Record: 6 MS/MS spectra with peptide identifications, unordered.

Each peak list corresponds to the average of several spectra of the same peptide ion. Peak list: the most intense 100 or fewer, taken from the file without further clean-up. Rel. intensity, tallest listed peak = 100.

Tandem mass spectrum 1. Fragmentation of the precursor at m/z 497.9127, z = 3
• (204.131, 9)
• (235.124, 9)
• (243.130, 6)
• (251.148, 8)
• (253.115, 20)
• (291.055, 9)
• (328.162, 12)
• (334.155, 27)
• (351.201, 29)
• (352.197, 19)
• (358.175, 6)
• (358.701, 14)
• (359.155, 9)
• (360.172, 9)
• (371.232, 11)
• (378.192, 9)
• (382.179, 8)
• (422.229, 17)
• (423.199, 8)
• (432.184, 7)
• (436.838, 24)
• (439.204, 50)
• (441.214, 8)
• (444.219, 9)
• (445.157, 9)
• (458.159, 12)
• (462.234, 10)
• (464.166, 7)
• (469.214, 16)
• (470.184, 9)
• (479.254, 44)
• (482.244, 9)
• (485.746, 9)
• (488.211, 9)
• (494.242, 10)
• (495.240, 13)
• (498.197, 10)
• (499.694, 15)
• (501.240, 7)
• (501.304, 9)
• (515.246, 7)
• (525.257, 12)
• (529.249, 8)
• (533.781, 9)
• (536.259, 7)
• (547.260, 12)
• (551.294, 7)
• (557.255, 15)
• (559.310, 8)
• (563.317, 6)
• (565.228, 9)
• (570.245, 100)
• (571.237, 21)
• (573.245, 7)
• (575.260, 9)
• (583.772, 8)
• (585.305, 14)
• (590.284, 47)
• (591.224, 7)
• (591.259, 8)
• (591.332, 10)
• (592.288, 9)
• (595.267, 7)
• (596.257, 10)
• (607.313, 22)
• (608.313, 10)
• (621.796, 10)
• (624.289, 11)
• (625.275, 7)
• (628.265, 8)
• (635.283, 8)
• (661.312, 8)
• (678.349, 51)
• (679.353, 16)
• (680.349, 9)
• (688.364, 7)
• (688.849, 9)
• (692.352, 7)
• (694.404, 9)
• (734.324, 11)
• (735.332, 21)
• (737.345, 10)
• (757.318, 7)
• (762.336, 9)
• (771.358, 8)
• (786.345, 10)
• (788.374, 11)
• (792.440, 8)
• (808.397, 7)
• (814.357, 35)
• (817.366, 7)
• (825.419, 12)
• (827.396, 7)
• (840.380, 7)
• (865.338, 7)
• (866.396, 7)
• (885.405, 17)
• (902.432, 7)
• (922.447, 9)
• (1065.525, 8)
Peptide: LHMGMPFAQGAFGK
Match confidence: near certain
Theoretical neutral mass: 1490.7163 Da | Backbone bonds with an ion: 11 of 13
Assigned peaks: b5 570.25, y7 678.35, b4 439.20, y6-NH3 590.28, y5 479.25, b7 814.36, y3 351.20, b6++ 334.16, y6 607.31, b11++ 571.24, b8 885.41, y4 422.23, y7 isotope 679.35, internal AQGA 328.16, y8 825.42, y11-NH3++ 547.26, y6 isotope 608.31, y5-NH3 462.23, internal PFAQ 444.22, y7 2nd isotope 680.35, y9 922.45, y2 204.13, y7-NH3 661.31, b3 382.18, b2 251.15, y8-NH3 808.40, internal PFAQG 501.24

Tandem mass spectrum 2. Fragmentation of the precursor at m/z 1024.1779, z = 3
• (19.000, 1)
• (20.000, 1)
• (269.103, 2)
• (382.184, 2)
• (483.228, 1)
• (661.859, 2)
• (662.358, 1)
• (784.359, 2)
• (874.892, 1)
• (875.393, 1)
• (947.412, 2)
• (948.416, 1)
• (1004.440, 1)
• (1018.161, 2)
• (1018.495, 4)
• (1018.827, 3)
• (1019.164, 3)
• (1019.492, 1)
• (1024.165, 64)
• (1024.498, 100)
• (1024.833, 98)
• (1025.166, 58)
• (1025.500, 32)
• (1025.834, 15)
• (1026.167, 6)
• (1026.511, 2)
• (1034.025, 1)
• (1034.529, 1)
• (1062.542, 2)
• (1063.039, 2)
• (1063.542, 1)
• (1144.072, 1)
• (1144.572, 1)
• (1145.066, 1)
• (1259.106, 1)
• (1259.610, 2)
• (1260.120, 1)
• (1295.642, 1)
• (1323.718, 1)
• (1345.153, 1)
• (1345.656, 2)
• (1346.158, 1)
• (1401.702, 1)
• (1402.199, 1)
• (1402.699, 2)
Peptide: MHLTATEYGPYLQNEPSPLHTTTIVEK
Match confidence: very likely
Theoretical neutral mass: 3069.5117 Da | Backbone bonds with an ion: 8 of 26
Assigned peaks: prec+++ isotope 1024.50, prec+++ 2nd isotope 1024.83, prec+++ 1024.17, prec+++ 3rd isotope 1025.17, prec-H2O+++ isotope 1018.50, prec-H2O+++ 3rd isotope 1019.16, prec-H2O+++ 2nd isotope 1018.83, b3 382.18, b7 784.36, y22++ isotope 1259.61, b2 269.10, y19++ isotope 1063.04, prec-H2O+++ 1018.16, y24++ isotope 1345.66, y12++ 661.86, b8 947.41, y19++ 1062.54, y25++ 2nd isotope 1402.70, y24++ 1345.15, y19++ 2nd isotope 1063.54, y18++ isotope 1034.53, y20++ isotope 1144.57, b4 483.23, y20++ 2nd isotope 1145.07, b15++ 874.89, y25++ isotope 1402.20, b8 isotope 948.42, y12++ isotope 662.36, y20++ 1144.07, b9 1004.44, b15++ isotope 875.39, y22++ 2nd isotope 1260.12, y25++ 1401.70, y24++ 2nd isotope 1346.16, y18++ 1034.03, y22++ 1259.11

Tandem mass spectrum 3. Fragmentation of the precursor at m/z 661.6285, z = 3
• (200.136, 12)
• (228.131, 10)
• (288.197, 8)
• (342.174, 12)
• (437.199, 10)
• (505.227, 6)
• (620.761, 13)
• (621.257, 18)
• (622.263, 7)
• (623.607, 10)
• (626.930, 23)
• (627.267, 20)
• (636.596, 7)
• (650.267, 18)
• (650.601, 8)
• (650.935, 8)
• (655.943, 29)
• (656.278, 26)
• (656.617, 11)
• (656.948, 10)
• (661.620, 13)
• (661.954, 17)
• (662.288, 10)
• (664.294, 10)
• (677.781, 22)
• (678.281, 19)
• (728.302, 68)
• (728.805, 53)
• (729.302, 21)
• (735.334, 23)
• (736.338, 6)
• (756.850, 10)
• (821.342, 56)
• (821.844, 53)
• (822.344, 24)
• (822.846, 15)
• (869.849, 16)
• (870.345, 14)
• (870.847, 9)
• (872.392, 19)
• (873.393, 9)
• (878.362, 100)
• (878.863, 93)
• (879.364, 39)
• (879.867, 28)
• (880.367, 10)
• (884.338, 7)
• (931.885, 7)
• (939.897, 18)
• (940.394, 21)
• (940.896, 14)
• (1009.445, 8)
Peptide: NLNWTNC(+57.02)AHHAC(+57.02)SEIR
Match confidence: near certain
Theoretical neutral mass: 1981.8635 Da | Backbone bonds with an ion: 11 of 15
Assigned peaks: y14++ 878.36, y14++ isotope 878.86, y12++ 728.30, y13++ 821.34, y12++ isotope 728.81, y13++ isotope 821.84, y14++ 2nd isotope 879.36, prec-NH3+++ 655.94, y14++ 3rd isotope 879.87, prec-NH3+++ isotope 656.28, y13++ 2nd isotope 822.34, y6 735.33, y11++ 677.78, y12++ 2nd isotope 729.30, y11++ isotope 678.28, y7 872.39, y10++ isotope 621.26, prec+++ isotope 661.95, y14-NH3++ 869.85, y13++ 3rd isotope 822.85, y14-NH3++ isotope 870.35, y10++ 620.76, prec+++ 661.62, a2 200.14, b3 342.17, prec-NH3+++ 2nd isotope 656.62, y15+++ 623.61, prec-NH3+++ 3rd isotope 656.95, prec+++ 2nd isotope 662.29, b2 228.13, y5 664.29, y14-NH3++ 2nd isotope 870.85, y7 isotope 873.39, y2 288.20, y8 1009.45, y6 isotope 736.34, y8++ 505.23

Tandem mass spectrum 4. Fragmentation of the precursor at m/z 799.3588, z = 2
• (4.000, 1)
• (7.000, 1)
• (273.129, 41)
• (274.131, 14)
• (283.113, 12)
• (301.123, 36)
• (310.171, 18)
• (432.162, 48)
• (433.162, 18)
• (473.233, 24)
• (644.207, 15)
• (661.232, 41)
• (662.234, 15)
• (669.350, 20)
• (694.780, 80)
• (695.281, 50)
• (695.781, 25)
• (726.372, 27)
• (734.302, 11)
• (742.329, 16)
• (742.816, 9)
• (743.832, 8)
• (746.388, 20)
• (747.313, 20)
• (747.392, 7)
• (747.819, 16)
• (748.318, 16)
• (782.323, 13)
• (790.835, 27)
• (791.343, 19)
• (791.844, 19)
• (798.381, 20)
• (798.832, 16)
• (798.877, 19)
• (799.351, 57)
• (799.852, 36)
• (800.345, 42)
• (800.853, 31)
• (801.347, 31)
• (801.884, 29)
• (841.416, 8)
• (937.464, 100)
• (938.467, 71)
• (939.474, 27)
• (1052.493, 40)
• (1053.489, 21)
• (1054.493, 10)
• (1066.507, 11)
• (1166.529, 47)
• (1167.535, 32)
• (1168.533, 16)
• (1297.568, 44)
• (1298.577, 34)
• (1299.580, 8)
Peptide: NWMNDPNGPVYYK
Match confidence: near certain
Theoretical neutral mass: 1596.7031 Da | Backbone bonds with an ion: 9 of 12
Assigned peaks: y8 937.46, y8 isotope 938.47, prec++ 799.35, b3 432.16, y10 1166.53, y11 1297.57, prec++ 2nd isotope 800.35, b5 661.23, a2 273.13, y9 1052.49, prec++ isotope 799.85, b2 301.12, y11 isotope 1298.58, y10 isotope 1167.54, prec++ 3rd isotope 800.85, prec-NH3++ 790.84, y6 726.37, y8 2nd isotope 939.47, y3 473.23, y9 isotope 1053.49, y5 669.35, prec-NH3++ 2nd isotope 791.84, prec-NH3++ isotope 791.34, y2 310.17, b3 isotope 433.16, y12++ 742.33, y10 2nd isotope 1168.53, b5-NH3 644.21, b5 isotope 662.23, a2 isotope 274.13, b2-H2O 283.11, y9 2nd isotope 1054.49, y11 2nd isotope 1299.58

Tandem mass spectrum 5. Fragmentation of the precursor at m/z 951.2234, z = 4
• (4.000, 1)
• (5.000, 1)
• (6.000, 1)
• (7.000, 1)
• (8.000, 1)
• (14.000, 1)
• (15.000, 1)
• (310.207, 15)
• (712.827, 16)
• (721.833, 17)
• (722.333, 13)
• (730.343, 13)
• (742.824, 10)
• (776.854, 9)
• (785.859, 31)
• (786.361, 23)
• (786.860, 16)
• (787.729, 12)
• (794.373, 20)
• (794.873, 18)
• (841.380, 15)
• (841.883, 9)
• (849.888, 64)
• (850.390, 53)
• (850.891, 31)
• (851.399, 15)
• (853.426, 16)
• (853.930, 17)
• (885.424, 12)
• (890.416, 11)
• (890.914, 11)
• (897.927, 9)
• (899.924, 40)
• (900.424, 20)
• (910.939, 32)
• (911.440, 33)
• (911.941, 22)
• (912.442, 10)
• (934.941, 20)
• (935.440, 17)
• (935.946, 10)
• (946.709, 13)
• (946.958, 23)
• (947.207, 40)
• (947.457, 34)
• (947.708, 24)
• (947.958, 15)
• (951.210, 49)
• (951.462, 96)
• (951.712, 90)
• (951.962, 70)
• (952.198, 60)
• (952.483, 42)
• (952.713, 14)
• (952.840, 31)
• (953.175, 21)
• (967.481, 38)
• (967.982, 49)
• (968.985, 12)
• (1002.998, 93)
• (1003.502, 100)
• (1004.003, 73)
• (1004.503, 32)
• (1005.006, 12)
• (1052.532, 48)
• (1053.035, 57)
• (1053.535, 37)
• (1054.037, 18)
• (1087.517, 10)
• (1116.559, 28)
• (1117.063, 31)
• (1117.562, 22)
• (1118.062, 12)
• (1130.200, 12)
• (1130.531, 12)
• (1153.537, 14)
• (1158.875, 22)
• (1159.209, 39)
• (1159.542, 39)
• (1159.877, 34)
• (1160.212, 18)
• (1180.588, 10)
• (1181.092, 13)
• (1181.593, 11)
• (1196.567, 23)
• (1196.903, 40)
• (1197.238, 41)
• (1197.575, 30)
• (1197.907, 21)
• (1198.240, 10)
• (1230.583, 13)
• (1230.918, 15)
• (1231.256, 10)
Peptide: LTISEQQHTTSSEQQVALDAELQLWNHTFGYVK
Match confidence: very likely
Theoretical neutral mass: 3800.8646 Da | Backbone bonds with an ion: 9 of 32
Assigned peaks: y17++ isotope 1003.50, prec++++ isotope 951.46, y17++ 1003.00, prec++++ 2nd isotope 951.71, y17++ 2nd isotope 1004.00, prec++++ 3rd isotope 951.96, b15++ 849.89, y18++ isotope 1053.04, b15++ isotope 850.39, prec++++ 951.21, y16++ isotope 967.98, y18++ 1052.53, y31+++ 2nd isotope 1197.24, prec-NH3++++ isotope 947.21, y31+++ isotope 1196.90, y30+++ 2nd isotope 1159.54, y30+++ isotope 1159.21, y16++ 967.48, y18++ 2nd isotope 1053.54, y8-H2O 947.46, y30+++ 3rd isotope 1159.88, y15++ isotope 911.44, y15++ 910.94, y17++ 3rd isotope 1004.50, b14++ 785.86, y19++ isotope 1117.06, b15++ 2nd isotope 850.89, y31+++ 3rd isotope 1197.58, y19++ 1116.56, prec-NH3++++ 946.96, y31+++ 1196.57, b14++ isotope 786.36, y30+++ 1158.88, y19++ 2nd isotope 1117.56, y15++ 2nd isotope 911.94, b17++ 934.94, y18++ 3rd isotope 1054.04, b13++ 721.83, b17++ isotope 935.44, y14++ isotope 853.93, b14++ 2nd isotope 786.86, b13-H2O++ 712.83, y14++ 853.43, b3-H2O 310.21, b15-NH3++ 841.38, b15++ 3rd isotope 851.40, y20++ isotope 1181.09, prec-H2O++++ 946.71, b13++ isotope 722.33, y19++ 3rd isotope 1118.06, b16-H2O++ isotope 890.91, y20++ 2nd isotope 1181.59, b16-H2O++ 890.42, y15++ 3rd isotope 912.44, y20++ 1180.59, b17++ 2nd isotope 935.95, b15-NH3++ isotope 841.88, b14-H2O++ 776.85

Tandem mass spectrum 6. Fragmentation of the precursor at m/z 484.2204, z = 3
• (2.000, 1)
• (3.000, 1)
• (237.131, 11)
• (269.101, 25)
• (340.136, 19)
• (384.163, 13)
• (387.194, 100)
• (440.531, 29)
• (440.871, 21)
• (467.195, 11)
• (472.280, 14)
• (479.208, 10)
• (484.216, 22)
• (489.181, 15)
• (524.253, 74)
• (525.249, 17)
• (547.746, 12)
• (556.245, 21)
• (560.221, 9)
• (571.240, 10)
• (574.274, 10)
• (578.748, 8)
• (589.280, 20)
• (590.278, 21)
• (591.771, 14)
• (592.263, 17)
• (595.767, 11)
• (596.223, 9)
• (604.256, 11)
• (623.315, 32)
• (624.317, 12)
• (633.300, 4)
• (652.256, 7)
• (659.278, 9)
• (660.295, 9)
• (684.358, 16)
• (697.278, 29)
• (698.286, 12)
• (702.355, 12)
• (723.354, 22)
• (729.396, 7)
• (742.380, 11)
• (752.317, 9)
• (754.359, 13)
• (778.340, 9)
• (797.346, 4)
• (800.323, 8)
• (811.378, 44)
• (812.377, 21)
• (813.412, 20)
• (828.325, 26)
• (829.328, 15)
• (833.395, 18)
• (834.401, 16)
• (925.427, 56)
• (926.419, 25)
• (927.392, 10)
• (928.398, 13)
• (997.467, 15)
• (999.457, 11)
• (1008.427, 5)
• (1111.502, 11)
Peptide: MHAWNGMVHPDR
Match confidence: near certain
Theoretical neutral mass: 1449.6394 Da | Backbone bonds with an ion: 9 of 11
Assigned peaks: y3 387.19, y4 524.25, y8 925.43, y7 811.38, y5 623.32, y11+++ 440.53, b6 697.28, b7 828.33, y8 isotope 926.42, b2 269.10, prec+++ 484.22, y7 isotope 812.38, y11+++ isotope 440.87, y9++ 556.25, b3 340.14, y10++ isotope 592.26, y4 isotope 525.25, b7 isotope 829.33, internal WNGM 489.18, y10++ 591.77, y6 754.36, y9-NH3++ 547.75, y5 isotope 624.32, b6 isotope 698.29, y9 1111.50, internal VH 237.13, b8 927.39, y11++ 660.30, a7 800.32

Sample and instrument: Material from Zea mays was analysed. Fragmentation technique: CID.